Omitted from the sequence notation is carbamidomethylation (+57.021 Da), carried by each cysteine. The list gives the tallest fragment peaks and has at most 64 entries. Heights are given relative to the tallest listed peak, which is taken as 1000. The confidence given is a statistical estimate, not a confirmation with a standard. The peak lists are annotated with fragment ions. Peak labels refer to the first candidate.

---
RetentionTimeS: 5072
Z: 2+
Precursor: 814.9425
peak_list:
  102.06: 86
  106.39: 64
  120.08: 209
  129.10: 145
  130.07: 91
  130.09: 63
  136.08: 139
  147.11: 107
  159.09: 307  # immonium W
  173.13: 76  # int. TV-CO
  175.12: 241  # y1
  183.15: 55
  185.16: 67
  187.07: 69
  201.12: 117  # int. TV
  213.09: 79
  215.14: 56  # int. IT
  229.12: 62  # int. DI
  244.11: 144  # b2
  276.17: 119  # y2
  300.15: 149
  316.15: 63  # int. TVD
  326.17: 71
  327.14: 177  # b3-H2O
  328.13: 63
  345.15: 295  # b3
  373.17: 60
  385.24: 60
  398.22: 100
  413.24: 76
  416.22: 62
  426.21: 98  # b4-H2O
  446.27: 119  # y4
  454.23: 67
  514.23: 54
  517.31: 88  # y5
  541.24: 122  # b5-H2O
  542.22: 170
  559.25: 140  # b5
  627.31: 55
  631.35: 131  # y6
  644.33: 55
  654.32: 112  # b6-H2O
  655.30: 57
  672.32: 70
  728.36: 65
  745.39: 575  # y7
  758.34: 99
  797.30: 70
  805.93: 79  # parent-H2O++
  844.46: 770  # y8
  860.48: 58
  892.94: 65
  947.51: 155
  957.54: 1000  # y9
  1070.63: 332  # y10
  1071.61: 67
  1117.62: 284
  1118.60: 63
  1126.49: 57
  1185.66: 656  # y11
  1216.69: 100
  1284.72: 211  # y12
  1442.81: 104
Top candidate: WGTVDILVNNAGITR, probability 99%
Calculated monoisotopic mass: 1627.8682 Da | Matched intensity: 63% | Bond coverage: 12 of 14 | From protein: 3-oxoacyl-[acyl-carrier-protein] reductase (AXG93_1593s1770, A0A176WM52) | Residues: 175-189 | Order not fixed by the main ion series: W1-G2, G12-I13

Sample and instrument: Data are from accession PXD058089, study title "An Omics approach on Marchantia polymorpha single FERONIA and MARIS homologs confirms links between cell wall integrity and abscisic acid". Species sampled: Marchantia polymorpha. Sample details: run type: fraction series; material: thallus with rhizoids; pooled conditions: Tak-1, Tak-2, Mpfer-1, Mpmri-1; extract: strong cation exchange fractionation; fraction: SCX fraction 7. Digestion protease: trypsin. The peptide ions were fragmented by HCD; the mass spectrometer was Q Exactive Plus.